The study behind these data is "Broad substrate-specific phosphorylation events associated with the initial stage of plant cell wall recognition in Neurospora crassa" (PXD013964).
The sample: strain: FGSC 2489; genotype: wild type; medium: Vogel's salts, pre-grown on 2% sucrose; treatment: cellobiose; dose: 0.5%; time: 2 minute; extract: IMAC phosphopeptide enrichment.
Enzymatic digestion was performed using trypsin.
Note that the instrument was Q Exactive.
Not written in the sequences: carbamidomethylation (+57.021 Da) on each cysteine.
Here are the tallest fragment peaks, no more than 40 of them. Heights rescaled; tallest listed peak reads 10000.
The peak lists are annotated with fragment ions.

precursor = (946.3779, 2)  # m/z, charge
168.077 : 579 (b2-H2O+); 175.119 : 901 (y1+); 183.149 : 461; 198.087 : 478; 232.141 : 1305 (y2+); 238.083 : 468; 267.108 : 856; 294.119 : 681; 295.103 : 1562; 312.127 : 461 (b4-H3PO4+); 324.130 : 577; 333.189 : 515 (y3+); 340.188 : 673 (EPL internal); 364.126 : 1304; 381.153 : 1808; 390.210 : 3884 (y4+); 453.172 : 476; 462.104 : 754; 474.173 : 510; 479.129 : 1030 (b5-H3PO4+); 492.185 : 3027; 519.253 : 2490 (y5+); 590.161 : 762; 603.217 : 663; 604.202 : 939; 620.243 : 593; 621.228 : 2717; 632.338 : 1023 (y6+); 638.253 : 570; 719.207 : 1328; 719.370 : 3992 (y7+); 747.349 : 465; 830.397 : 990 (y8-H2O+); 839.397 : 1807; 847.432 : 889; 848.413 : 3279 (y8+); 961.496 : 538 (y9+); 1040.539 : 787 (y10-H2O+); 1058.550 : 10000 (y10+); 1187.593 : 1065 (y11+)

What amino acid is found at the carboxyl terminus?
That is arginine (R).

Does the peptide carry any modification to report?
Yes, namely phosphorylation on S3 and phosphorylation on S5.

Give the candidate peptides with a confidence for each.
QGS(+79.97)GS(+79.97)QEPLESIEGTGR (0.99)